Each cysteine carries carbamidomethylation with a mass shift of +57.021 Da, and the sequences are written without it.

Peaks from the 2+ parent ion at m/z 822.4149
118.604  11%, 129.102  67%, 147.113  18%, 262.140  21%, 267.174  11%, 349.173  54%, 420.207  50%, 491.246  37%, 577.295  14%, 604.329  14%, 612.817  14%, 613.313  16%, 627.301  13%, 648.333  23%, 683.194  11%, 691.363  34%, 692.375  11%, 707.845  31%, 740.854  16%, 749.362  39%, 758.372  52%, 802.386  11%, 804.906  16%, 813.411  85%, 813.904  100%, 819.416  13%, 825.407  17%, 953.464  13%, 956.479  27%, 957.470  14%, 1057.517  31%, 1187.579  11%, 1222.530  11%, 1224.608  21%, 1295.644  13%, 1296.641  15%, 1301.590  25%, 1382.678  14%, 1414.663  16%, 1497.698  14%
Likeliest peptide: KTIDETHQSLAASDK, probability 99%
Mods: none
Elemental formula: C68H114N20O27
Theoretical neutral mass: 1642.8162 Da
Precursor mass error: -0.6 ppm
Intensity explained: 89%
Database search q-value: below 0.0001
Protein match: Methyltransferase (AXG93_3791s1070, A0A176WNM5)
Precursor neutral mass: 1642.815 Da
Stretches of unproven order: D4-E5
Fragment matches:
  129.102 y1-H2O
  147.113 y1
  262.140 y2
  349.173 y3
  420.207 y4
  491.246 y5
  577.295 b10 2+
  604.329 y6
  612.817 b11 2+
  613.313 b11 2+ M+1
  648.333 b12 2+
  691.363 y7
  707.845 y13 2+
  740.854 b14-NH3 2+
  749.362 b14 2+
  758.372 y14 2+
  802.386 y8-NH3
  813.411 precursor-H2O 2+
  813.904 precursor-NH3 2+
  819.416 y8
  825.407 b7
  953.464 b8
  956.479 y9
  1057.517 y10
  1224.608 b11
  1295.644 b12
  1296.641 b12 M+1
  1301.590 y12
  1382.678 b13
  1414.663 y13
  1497.698 b14

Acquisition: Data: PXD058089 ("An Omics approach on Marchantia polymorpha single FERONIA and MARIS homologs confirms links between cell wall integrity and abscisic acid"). This sample is of Marchantia polymorpha origin. Sample details: run type: fraction series; material: thallus with rhizoids; pooled conditions: Tak-1, Tak-2, Mpfer-1, Mpmri-1; extract: strong cation exchange fractionation; fraction: SCX fraction 8. Digestion: trypsin. The instrument was Q Exactive Plus, and the fragmentation method was HCD.